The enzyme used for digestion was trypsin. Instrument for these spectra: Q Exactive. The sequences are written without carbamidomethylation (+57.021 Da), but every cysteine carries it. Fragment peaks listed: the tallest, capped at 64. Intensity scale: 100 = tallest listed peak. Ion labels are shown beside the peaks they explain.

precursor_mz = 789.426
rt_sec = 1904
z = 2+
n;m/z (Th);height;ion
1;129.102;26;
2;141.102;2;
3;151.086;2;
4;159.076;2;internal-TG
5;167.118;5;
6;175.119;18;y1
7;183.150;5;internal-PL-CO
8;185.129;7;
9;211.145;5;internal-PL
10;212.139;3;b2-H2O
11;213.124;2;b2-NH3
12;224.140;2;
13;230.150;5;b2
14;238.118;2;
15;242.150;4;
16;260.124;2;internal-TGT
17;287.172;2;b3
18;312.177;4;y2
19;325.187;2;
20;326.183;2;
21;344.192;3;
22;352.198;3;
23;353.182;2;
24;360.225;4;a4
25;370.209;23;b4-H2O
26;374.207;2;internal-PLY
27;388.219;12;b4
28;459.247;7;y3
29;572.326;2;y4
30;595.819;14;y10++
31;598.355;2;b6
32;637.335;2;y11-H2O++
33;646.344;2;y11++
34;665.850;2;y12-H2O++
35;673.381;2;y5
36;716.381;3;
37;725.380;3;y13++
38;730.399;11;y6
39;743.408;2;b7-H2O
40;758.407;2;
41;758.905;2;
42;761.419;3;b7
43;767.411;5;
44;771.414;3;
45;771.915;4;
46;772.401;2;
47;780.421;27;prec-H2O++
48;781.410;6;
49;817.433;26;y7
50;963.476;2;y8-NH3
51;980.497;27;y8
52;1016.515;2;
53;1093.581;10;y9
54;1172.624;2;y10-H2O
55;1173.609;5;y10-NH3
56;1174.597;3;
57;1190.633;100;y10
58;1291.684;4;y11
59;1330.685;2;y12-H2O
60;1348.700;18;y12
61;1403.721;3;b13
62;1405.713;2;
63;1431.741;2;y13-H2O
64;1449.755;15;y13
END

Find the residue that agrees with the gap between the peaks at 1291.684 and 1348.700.
The gap amounts to 57.016; the matching residue is glycine (G) at residue mass 57.021.

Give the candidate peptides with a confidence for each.
KTGTPLYSGTIFHR
Reliability: 0.99
Close rivals: none close

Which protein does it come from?
Peptidyl-prolyl cis-trans isomerase (fkpA, Q0RB00), residues 51 to 64.

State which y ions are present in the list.
y1, y2, y3, y4, y5, y6, y7, y8, y9, y10, y11, y12 and y13.

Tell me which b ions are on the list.
b2, b3, b4, b6, b7 and b13.